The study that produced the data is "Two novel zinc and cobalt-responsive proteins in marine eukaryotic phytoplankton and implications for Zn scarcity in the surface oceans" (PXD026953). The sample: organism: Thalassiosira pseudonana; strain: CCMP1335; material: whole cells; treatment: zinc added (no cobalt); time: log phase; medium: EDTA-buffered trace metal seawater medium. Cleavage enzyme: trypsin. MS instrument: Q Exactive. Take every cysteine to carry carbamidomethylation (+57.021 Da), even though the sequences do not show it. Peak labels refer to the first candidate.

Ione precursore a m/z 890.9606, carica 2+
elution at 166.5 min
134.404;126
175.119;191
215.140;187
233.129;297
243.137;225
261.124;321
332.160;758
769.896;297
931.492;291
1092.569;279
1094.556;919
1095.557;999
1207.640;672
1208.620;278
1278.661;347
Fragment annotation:
175.119 y1 +R
931.492 y8
1094.556 y9 +Y
1207.640 y10 +L
1278.661 y11 +A
769.896 y13++ +PY
243.137 b2 +EL
215.140 a2
233.129 internal PY-CO
261.124 internal PY
1095.557 y9 M+1
Peptide: ELPYALYDSQDVLVR
Confidence: 0.90
Modified residues: none | Formula: C81H125N19O26 | Calculated mass: 1779.9043 Da | Intensity explained: 77% | Bonds covered: 6 of 14 | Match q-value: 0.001 | Source protein: Limiting CO2-inducible protein B/C beta carbonyic anhydrase domain-containing protein (THAPSDRAFT_bd1765, B8LE17) | Position in protein: 228-242